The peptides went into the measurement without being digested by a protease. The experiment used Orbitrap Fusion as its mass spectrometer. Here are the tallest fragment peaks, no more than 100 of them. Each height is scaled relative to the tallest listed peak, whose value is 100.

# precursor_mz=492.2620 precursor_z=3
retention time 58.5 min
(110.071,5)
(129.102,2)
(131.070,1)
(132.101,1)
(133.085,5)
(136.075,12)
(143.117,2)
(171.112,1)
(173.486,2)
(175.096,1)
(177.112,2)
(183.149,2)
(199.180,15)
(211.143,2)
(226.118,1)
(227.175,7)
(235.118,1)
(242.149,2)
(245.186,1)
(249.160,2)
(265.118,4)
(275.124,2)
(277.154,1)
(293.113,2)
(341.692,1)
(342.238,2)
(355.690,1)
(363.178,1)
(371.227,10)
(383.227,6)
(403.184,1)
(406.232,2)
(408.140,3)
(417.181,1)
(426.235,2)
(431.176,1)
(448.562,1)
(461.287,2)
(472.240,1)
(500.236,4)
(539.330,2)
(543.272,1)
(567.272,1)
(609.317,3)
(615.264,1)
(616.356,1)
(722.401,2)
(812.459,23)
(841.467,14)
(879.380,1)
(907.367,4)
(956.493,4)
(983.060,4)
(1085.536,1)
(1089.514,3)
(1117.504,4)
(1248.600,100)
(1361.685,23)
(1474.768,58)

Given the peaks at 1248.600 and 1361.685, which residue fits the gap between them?
Gap: 113.085 | Match: leucine or isoleucine (L/I) | Residue mass: 113.084

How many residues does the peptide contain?
12 residues in total.

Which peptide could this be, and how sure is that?
IIYEDPQHHPLL (high)

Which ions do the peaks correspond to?
132.101 y1, 245.186 y2, 342.238 y3, 616.356 y5, 841.467 y7, 956.493 y8, 1085.536 y9, 543.272 y9²⁺, 1248.600 y10, 1361.685 y11, 227.175 b2, 567.272 b9²⁺, 461.287 y4-H2O, 199.180 a2, 1474.768 parent, 183.149 internal-PL-CO, 211.143 internal-PL, 226.118 internal-PQ, 235.118 internal-HP, 249.160 internal-IY-CO, 265.118 internal-YE-CO, 275.124 internal-HH, 277.154 internal-IY, 293.113 internal-YE, 363.178 internal-PQH, 403.184 internal-QHH, 408.140 internal-YED, 500.236 internal-PQHH, 110.071 H immonium, 136.075 Y immonium

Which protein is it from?
DDB1- and CUL4-associated factor 7 (DCAF7, P61962), residues 214 to 225.

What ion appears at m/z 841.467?
What appears at m/z 841.467 is y7, namely the last 7 residues (PQHHPLL), charge 1+.

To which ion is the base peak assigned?
That's y10 at m/z 1248.600, in other words the last 10 residues (YEDPQHHPLL), charge 1+.

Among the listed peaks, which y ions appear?
y1, y2, y3, y5, y7, y8, y9, y10 and y11.